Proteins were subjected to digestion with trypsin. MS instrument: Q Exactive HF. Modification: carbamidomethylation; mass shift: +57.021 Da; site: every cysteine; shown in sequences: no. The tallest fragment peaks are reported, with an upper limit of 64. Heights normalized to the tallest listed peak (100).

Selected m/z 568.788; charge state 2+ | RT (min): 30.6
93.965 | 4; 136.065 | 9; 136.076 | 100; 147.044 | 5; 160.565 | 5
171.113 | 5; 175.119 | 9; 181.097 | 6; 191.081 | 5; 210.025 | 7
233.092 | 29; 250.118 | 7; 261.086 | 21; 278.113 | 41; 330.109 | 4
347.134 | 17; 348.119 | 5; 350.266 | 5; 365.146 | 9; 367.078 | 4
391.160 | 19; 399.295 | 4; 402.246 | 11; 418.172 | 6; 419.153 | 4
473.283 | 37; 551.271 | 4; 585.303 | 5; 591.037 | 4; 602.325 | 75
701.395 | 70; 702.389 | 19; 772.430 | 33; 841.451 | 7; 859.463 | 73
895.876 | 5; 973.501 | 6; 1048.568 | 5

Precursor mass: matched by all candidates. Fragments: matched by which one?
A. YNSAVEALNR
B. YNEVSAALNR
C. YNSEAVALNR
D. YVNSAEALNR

Best fit: A

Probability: 99%
Explained peaks: 136.08: imm. Y, 171.11: internal-AV, 175.12: y1+, 250.12: a2+, 261.09: b2-NH3+, 278.11: b2+, 347.13: b3-H2O+, 348.12: b3-NH3+, 365.15: b3+, 402.25: y3+, 418.17: b4-H2O+, 419.15: b4-NH3+, 473.28: y4+, 585.30: y5-NH3+, 602.33: y5+, 701.40: y6+, 772.43: y7+, 841.45: y8-H2O+, 859.46: y8+, 973.50: y9+